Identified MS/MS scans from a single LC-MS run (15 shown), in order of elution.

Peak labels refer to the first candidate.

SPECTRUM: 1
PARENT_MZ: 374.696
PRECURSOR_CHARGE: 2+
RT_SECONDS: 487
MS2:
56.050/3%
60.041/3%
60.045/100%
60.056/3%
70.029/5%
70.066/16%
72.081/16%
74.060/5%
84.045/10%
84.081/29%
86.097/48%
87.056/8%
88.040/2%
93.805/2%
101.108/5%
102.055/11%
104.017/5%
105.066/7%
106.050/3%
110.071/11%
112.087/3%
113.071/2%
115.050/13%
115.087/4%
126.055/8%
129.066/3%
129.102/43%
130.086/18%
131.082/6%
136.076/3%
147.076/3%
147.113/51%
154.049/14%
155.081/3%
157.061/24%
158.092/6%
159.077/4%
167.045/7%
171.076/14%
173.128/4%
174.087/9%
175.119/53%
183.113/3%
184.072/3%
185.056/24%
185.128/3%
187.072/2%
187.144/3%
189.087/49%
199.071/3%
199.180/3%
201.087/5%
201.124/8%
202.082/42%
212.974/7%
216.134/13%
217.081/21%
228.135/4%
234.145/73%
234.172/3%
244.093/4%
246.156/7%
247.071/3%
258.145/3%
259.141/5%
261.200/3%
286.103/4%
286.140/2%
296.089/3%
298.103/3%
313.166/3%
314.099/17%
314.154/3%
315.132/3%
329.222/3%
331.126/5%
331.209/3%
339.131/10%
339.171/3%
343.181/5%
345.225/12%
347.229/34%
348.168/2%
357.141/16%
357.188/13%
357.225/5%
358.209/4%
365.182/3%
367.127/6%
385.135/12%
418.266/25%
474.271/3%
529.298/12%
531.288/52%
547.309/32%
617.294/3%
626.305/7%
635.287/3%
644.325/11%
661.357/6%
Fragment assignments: 147.113 is y1 +K, 234.145 is y2 +S, 347.229 is y3 +L, 418.266 is y4 +A, 547.309 is y5 +E, 661.357 is y6 +N, 202.082 is b2 +SN, 331.126 is b3 +E, 129.102 is y1-H2O, 130.086 is y1-NH3, 216.134 is y2-H2O, 329.222 is y3-H2O, 201.124 is y4-NH3^2+, 529.298 is y5-H2O, 644.325 is y6-NH3, 184.072 is b2-H2O, 185.056 is b2-NH3, 314.099 is b3-NH3, 385.135 is b4-NH3, 60.045 is a1, 174.087 is a2, 185.128 is AL internal, 201.087 is EA internal, 244.093 is NE internal, 315.132 is NEA internal, 84.045 is imm. E-H2O, 84.081 is imm. K-NH3, 86.097 is imm. L/I, 87.056 is imm. N, 101.108 is imm. K, 102.055 is imm. E
Putative peptide: SNEALSK
Confidence: 99%
Not ruled out: none
Elemental formula: C30H53N9O13; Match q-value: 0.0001; From protein: 2-hydroxyacyl-CoA lyase 1 (HACL1, F1MVP8); Residues: 362-368

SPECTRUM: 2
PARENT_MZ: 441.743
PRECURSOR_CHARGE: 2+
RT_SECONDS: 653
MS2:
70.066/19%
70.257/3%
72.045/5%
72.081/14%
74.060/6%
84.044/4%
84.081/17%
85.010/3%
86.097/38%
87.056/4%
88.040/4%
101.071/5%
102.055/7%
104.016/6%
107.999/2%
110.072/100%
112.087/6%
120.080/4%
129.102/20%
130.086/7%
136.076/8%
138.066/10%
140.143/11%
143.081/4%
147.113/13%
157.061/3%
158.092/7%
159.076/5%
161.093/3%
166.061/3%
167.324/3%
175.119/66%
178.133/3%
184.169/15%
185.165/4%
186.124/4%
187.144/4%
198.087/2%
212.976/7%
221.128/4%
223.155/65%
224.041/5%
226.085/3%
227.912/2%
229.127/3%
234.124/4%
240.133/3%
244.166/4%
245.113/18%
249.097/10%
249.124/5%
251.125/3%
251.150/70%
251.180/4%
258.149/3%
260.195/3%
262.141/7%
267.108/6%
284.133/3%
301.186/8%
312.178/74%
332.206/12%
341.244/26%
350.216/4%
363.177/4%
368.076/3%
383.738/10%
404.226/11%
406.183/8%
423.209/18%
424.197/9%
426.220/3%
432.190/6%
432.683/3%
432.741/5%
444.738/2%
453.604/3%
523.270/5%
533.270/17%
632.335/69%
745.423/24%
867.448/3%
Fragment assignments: 175.119 is y1 +R, 404.226 is y4 +AAS, 533.270 is y5 +E, 632.335 is y6 +V, 745.423 is y7 +L, 251.150 is b2 +HL, 350.216 is b3 +V, 240.133 is b4^2+ +E, 158.092 is y1-NH3, 332.206 is b3-H2O, 223.155 is a2, 432.741 is prec-H2O^2+, 143.081 is AA internal, 159.076 is AS internal, 72.081 is imm. V, 84.044 is imm. E-H2O, 86.097 is imm. L/I, 102.055 is imm. E, 110.072 is imm. H, 112.087 is imm. R-NH3
Putative peptide: HLVEAASR
Confidence: 98%
Not ruled out: none
Elemental formula: C37H63N13O12; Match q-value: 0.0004; From protein: Sec1 family domain containing 2 (SCFD2, A0AAA9SE28); Residues: 362-369

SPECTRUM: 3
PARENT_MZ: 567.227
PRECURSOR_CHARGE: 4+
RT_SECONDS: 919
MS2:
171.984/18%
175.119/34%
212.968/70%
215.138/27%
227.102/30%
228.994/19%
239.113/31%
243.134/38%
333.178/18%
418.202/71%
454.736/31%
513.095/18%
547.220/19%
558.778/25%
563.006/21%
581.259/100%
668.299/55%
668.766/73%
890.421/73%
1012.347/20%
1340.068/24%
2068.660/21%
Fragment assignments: 175.119 is y1 +R, 418.202 is y3 +QD, 581.259 is y4 +Y, 668.299 is y5 +S, 239.113 is b2 +TH, 668.766 is b11^2+
Putative peptide: THETVHEEEEDM(ox)DSYQDR
Confidence: 90%
Not ruled out: none
Elemental formula: C90H132N26O41S; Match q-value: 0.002; From protein: Kinesin family member 13B (KIF13B, A0A3Q1NM85); Residues: 1206-1223

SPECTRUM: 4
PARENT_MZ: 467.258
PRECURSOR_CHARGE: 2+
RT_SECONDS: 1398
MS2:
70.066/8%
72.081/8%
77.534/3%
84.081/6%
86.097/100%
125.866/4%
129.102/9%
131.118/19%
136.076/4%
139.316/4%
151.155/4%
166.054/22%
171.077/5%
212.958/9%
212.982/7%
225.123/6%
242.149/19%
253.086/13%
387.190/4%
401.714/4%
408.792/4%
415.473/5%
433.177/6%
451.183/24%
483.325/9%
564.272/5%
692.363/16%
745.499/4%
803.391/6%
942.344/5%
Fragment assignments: 166.054 is y1 +M(ox), 253.086 is y2 +S, 451.183 is y4 +PT, 564.272 is y5 +L, 692.363 is y6 +K, 242.149 is b2 +LQ, 483.325 is b4 +KL, 433.177 is y4-H2O, 803.391 is y7-NH3, 401.714 is y7-H2O^2+, 225.123 is b2-NH3, 70.066 is imm. P, 84.081 is imm. K-NH3, 86.097 is imm. L/I
Putative peptide: LQKLPTSM(ox)
Confidence: 99%
Not ruled out: none
Elemental formula: C40H72N10O13S; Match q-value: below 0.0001; From protein: COX assembly mitochondrial protein homolog (CMC1, Q3SZM6); Residues: 99-106

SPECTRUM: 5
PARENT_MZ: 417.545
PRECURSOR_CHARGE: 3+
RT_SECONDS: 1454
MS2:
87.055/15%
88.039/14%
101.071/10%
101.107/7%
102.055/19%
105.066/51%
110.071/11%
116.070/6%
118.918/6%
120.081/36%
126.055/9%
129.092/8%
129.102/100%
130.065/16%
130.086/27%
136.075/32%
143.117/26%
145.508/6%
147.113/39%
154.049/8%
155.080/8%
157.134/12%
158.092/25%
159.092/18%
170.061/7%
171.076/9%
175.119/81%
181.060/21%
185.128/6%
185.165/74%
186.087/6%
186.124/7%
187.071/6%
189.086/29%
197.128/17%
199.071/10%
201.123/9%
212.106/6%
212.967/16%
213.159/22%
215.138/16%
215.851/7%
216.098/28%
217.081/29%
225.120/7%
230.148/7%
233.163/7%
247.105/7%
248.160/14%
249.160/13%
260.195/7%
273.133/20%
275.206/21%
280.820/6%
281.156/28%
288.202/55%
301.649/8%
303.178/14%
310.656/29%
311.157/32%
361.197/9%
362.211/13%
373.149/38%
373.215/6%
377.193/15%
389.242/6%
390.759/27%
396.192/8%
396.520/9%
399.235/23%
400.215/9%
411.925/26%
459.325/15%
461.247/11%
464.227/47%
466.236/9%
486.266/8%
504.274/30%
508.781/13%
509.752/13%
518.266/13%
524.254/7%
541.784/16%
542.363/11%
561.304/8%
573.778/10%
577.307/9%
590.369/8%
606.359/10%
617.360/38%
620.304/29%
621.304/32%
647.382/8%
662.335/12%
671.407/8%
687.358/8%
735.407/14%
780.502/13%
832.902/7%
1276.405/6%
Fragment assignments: 147.113 is y1 +K, 275.206 is y2 +K, 459.325 is y4 +AI, 606.359 is y5 +M(ox), 735.407 is y6 +E, 461.247 is y7^2+ +W, 518.266 is y8^2+ +N, 216.098 is b2 +SQ, 129.102 is y1-H2O, 130.086 is y1-NH3, 542.363 is y5-CH4SO, 671.407 is y6-CH4SO, 486.266 is y8-CH4SO^2+, 509.752 is y8-NH3^2+, 573.778 is y9-NH3^2+, 199.071 is b2-NH3, 87.055 is imm. N, 101.071 is imm. Q, 101.107 is imm. K, 102.055 is imm. E, 159.092 is imm. W
Putative peptide: SQNWEM(ox)AIKK
Confidence: 90%
Not ruled out: none
Elemental formula: C54H87N15O17S; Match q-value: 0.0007; From protein: Peptidyl-prolyl cis-trans isomerase D (PPID, P26882); Residues: 236-245

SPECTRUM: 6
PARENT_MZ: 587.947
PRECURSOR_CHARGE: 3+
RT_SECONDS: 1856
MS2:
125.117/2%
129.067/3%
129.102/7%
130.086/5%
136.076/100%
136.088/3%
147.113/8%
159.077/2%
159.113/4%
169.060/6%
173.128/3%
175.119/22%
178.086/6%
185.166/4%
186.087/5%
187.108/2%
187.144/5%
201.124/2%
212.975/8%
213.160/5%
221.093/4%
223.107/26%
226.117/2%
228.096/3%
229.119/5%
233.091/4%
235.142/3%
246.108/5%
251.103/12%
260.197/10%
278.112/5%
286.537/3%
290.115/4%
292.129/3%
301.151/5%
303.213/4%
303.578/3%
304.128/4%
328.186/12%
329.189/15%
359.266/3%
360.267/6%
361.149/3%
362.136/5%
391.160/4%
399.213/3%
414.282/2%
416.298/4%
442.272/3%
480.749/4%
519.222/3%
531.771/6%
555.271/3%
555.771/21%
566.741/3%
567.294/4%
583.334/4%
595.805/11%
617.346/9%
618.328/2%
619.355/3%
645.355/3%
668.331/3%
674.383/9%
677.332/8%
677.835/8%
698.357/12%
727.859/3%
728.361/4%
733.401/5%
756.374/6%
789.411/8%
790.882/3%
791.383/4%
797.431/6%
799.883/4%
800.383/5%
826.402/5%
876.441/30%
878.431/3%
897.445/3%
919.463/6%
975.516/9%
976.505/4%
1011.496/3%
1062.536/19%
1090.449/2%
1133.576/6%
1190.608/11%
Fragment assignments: 175.119 is y1 +R, 303.213 is y2 +K, 416.298 is y3 +L, 674.383 is y5 +EE, 789.411 is y6 +D, 876.441 is y7 +S, 975.516 is y8 +V, 1062.536 is y9 +S, 531.771 is y9^2+, 1133.576 is y10 +A, 567.294 is y10^2+, 1190.608 is y11 +G, 595.805 is y11^2+, 677.332 is y12^2+ +Y, 727.859 is y13^2+ +T, 756.374 is y14^2+ +G, 799.883 is y15^2+ +S, 251.103 is b2 +YS, 668.331 is y12-H2O^2+, 790.882 is y15-H2O^2+, 791.383 is y15-NH3^2+, 233.091 is b2-H2O, 290.115 is b3-H2O, 391.160 is b4-H2O, 223.107 is a2, 129.067 is GA internal, 159.077 is GT internal, 159.113 is SV-CO internal, 187.108 is SV internal, 221.093 is YG internal, 228.096 is SGT-H2O internal, 246.108 is SGT internal, 292.129 is YGA internal, 136.076 is imm. Y, 677.835 is y12^2+ isotope, 728.361 is y13^2+ isotope, 800.383 is y15^2+ isotope
Putative peptide: YSGTYGASVSDEELKR
Confidence: 99%
Not ruled out: none
Elemental formula: C75H116N20O29; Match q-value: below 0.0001; From protein: MICOS complex subunit MIC19 (CHCHD3, Q5E9D3); Residues: 49-64

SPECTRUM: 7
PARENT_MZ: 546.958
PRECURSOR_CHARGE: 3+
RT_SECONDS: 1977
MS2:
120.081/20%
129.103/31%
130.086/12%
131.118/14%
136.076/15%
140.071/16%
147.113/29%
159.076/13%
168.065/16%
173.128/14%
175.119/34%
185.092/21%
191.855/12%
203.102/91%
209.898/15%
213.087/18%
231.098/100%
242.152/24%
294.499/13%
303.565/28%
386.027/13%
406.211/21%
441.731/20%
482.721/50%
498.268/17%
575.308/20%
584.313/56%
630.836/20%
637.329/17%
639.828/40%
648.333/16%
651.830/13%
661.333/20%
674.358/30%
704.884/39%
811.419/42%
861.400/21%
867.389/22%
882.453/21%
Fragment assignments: 175.119 is y1 +R, 674.358 is y6, 811.419 is y7 +H, 406.211 is y7^2+, 882.453 is y8 +A, 441.731 is y8^2+, 498.268 is y9^2+ +L, 584.313 is y11^2+ +TA, 648.333 is y12^2+ +Q, 704.884 is y13^2+ +L, 231.098 is b2 +TE, 575.308 is y11-H2O^2+, 639.828 is y12-NH3^2+, 213.087 is b2-H2O, 203.102 is a2, 242.152 is LQ internal
Putative peptide: TELQTALAHTQQAAR
Confidence: 99%
Not ruled out: none
Elemental formula: C68H115N23O24; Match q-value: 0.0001; From protein: Golgin A2 (GOLGA2, A0A3Q1LTM9); Residues: 265-279

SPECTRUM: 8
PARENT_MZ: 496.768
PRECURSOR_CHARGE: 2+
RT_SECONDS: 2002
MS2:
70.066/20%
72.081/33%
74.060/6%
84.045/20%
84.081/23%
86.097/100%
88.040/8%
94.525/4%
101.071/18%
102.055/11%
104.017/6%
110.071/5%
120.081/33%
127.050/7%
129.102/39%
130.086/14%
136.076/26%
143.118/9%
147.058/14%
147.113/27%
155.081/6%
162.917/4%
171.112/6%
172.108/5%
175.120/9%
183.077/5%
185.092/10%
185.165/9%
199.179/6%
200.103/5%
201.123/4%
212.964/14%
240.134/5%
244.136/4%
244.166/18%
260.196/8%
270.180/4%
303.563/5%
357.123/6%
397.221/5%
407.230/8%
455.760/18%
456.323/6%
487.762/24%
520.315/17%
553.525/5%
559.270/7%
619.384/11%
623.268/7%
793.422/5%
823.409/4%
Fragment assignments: 147.113 is y1 +K, 260.196 is y2 +I, 407.230 is y3 +M(ox), 520.315 is y4 +L, 619.384 is y5 +V, 793.422 is y6 +C(pam), 397.221 is y6^2+, 200.103 is b2 +QA, 129.102 is y1-H2O, 130.086 is y1-NH3, 183.077 is b2-NH3, 357.123 is b3-NH3, 101.071 is a1, 172.108 is a2, 487.762 is prec-H2O^2+, 72.081 is imm. V, 84.045 is imm. Q-NH3, 84.081 is imm. K-NH3, 86.097 is imm. L/I
Putative peptide: QAC(pam)VLM(ox)IK
Confidence: 99%
Not ruled out: none
Elemental formula: C42H77N11O12S2; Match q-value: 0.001; From protein: Myosin-9 (MYH9, F1MQ37); Residues: 738-745

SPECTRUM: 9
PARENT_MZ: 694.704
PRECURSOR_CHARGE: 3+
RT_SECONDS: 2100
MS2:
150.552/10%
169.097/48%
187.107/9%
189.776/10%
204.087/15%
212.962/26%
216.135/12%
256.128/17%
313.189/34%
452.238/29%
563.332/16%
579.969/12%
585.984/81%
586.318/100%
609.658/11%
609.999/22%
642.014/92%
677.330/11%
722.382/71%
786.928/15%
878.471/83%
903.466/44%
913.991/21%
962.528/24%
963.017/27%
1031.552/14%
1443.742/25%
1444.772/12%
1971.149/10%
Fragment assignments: 563.332 is y4, 903.466 is y7 +PQD, 452.238 is y7^2+, 1031.552 is y8 +K, 1443.742 is y12, 722.382 is y12^2+, 878.471 is y15^2+ +PSK, 913.991 is y16^2+ +A, 609.658 is y16^3+, 642.014 is y17^3+ +P, 256.128 is b3 +SAP, 313.189 is PSK internal
Putative peptide: SAPAPSKPLSDKPQDFQIR
Confidence: 90%
Not ruled out: none
Elemental formula: C92H148N26O29; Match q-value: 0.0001; From protein: Dysferlin (DYSF, A6QQP7); Residues: 207-225

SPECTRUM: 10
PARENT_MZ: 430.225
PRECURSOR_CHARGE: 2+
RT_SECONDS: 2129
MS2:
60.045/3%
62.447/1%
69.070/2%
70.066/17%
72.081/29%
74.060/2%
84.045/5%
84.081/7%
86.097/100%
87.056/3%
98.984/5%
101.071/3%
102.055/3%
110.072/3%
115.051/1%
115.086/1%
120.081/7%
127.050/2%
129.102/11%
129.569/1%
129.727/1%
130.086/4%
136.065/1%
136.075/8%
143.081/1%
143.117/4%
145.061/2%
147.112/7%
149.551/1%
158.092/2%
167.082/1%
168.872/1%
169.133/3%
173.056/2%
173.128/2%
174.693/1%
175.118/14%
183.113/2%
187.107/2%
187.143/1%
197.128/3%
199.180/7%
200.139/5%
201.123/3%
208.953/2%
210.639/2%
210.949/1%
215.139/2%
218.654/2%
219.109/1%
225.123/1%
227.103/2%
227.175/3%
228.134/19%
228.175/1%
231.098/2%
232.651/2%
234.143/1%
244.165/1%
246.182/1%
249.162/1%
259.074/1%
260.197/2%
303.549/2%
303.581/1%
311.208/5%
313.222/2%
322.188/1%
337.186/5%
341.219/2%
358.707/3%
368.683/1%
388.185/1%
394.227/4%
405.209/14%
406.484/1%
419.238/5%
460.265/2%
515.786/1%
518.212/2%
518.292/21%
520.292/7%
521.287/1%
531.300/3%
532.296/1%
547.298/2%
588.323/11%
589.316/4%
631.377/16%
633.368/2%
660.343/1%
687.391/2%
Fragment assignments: 175.118 is y1 +R, 460.265 is y3 +WV, 531.300 is y4 +A, 588.323 is y5 +G, 687.391 is y6 +V, 173.056 is b2 +GD, 158.092 is y1-NH3, 145.061 is a2, 72.081 is imm. V
Putative peptide: GDVGAWVR
Confidence: 90%
Not ruled out: none
Elemental formula: C38H58N12O11; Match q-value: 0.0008; From protein: Tubulin-specific chaperone D (TBCD, Q28205); Residues: 873-880

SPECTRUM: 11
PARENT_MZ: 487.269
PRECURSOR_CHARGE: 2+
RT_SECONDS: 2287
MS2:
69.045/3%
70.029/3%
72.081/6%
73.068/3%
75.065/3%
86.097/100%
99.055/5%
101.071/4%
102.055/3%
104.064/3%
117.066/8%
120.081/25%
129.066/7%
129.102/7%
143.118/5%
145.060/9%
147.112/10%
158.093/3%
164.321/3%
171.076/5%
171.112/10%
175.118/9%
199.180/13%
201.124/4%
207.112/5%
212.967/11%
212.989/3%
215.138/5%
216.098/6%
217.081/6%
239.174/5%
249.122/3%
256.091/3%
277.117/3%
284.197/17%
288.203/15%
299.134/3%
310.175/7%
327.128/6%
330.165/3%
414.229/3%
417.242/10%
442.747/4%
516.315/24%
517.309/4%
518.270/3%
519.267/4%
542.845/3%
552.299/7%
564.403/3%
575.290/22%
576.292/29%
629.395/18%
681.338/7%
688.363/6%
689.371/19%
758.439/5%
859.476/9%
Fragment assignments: 175.118 is y1 +R, 288.203 is y2 +L, 417.242 is y3 +E, 516.315 is y4 +V, 629.395 is y5 +L, 758.439 is y6 +E, 129.066 is b2 +AG, 216.098 is b3 +S, 158.093 is y1-NH3, 414.229 is y7-H2O^2+, 442.747 is y8-H2O^2+, 327.128 is b4-H2O, 101.071 is a2, 117.066 is GS-CO internal, 145.060 is GS internal, 217.081 is SE internal, 330.165 is SEL internal, 72.081 is imm. V, 86.097 is imm. L/I, 102.055 is imm. E
Putative peptide: AGSELVELR
Confidence: 99%
Not ruled out: none
Elemental formula: C41H72N12O15; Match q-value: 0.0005; From protein: MISP family member 3 (MISP3, F1N705); Residues: 30-38

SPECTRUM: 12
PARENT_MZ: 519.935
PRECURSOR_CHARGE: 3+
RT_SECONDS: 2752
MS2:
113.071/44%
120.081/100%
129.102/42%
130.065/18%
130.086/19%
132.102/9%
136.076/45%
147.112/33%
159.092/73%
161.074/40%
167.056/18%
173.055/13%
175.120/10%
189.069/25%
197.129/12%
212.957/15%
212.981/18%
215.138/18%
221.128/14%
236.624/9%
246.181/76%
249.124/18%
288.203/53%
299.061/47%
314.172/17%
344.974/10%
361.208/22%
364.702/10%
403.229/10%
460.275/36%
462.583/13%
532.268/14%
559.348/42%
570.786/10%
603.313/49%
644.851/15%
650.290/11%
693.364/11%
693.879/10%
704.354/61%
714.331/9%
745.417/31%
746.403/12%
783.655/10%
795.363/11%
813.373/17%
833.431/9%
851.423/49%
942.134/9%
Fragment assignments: 147.112 is y1 +K, 246.181 is y2 +V, 361.208 is y3 +D, 460.275 is y4 +V, 559.348 is y5 +V, 745.417 is y6 +W, 644.851 is y12^2+, 462.583 is y13^3+ +P, 173.055 is b2 +DG, 813.373 is b9, 129.102 is y1-H2O, 130.086 is y1-NH3, 364.702 is y6-NH3^2+, 795.363 is b9-H2O, 314.172 is VVD internal, 159.092 is imm. W
Putative peptide: DGPGGKEATWVVDVK
Confidence: 99%
Not ruled out: none
Elemental formula: C69H108N18O23; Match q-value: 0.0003; From protein: Sterol carrier protein 2 (SCP2, P07857); Residues: 461-475
Looks chimeric with: GMFTAEDLR (2+, m/z 520.25): 175.120 is y1, 189.069 is b2, 288.203 is y2, 403.229 is y3, 603.313 is y5, 704.354 is y6, 851.423 is y7

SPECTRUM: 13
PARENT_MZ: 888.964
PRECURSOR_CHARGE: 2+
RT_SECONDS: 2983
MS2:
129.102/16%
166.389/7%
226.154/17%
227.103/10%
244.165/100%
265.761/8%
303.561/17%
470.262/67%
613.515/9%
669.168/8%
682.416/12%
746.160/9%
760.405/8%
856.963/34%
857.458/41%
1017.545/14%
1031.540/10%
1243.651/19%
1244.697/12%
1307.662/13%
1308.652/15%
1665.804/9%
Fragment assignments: 244.165 is y2 +PK, 470.262 is y4 +PE, 682.416 is y6 +LV, 760.405 is b7, 1307.662 is b12, 129.102 is y1-H2O, 226.154 is y2-H2O, 856.963 is prec-CH4SO^2+, 227.103 is PE internal, 857.458 is prec-CH4SO^2+ isotope
Putative peptide: KGM(ox)NTLVGYDLVPEPK
Confidence: 90%
Not ruled out: none
Elemental formula: C79H129N19O25S; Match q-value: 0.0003; From protein: Cytochrome c oxidase subunit 5A, mitochondrial (COX5A, P00426); Residues: 74-89

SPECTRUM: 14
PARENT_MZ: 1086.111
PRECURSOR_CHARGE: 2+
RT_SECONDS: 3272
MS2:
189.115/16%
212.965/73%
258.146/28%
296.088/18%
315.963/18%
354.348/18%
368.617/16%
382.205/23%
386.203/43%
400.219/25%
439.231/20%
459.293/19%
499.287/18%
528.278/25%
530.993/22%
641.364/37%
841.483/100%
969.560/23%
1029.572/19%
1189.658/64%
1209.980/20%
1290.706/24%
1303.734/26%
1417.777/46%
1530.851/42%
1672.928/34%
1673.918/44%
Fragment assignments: 459.293 is y4, 841.483 is y8, 1189.658 is y11 +GYK, 1417.777 is y13 +DL, 1530.851 is y14 +L, 1672.928 is y16 +AA, 1029.572 is y20^2+, 400.219 is b4, 499.287 is b5 +V, 641.364 is b7 +AA, 258.146 is y2-NH3, 382.205 is b4-H2O, 386.203 is ASQV internal, 1673.918 is y16 isotope
Putative peptide: IASQVAALDLGYKPGVEAIQK
Confidence: 90%
Not ruled out: none
Elemental formula: C98H163N25O30; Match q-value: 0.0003; From protein: NADH-ubiquinone oxidoreductase 75 kDa subunit, mitochondrial (NDUFS1, P15690); Residues: 519-539

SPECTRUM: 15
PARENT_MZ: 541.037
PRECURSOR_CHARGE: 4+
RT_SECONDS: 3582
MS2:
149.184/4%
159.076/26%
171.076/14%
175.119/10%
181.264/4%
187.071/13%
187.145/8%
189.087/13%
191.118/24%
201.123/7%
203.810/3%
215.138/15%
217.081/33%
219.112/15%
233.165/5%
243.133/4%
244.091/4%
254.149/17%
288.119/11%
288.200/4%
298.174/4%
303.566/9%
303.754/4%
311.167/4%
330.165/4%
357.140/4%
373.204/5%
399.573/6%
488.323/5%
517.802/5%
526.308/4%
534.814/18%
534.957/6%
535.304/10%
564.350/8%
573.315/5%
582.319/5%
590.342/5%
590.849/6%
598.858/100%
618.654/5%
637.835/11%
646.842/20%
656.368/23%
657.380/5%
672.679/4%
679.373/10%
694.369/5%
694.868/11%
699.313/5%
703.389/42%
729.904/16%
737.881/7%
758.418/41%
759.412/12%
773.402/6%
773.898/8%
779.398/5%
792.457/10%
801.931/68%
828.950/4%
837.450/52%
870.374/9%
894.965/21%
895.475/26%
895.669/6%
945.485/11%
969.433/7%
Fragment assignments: 598.858 is y10^2+, 399.573 is y10^3+, 656.368 is y11^2+ +D, 729.904 is y12^2+ +F, 758.418 is y13^2+ +G, 801.931 is y14^2+ +S, 534.957 is y14^3+, 837.450 is y15^2+ +A, 894.965 is y16^2+ +D, 945.485 is y17^2+ +T, 159.076 is b2 +GT, 373.204 is b4 +IT, 590.342 is y10-NH3^2+, 254.149 is b3-H2O, 187.071 is DA internal, 187.145 is TI-CO internal, 189.087 is TD-CO internal, 215.138 is TI internal, 217.081 is TD internal, 288.119 is TDA internal, 330.165 is ITD internal
Putative peptide: GTITDASGFDPLRDAEVLRK
Confidence: 90%
Not ruled out: none
Elemental formula: C93H153N27O32; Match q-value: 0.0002; From protein: Annexin A11 (ANXA11, P27214); Residues: 190-209

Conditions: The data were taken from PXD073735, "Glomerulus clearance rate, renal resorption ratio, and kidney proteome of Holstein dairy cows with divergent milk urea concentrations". The sample was taken from Bos taurus. Proteins were subjected to digestion with trypsin. Tandem mass spectra were obtained on Q Exactive HF.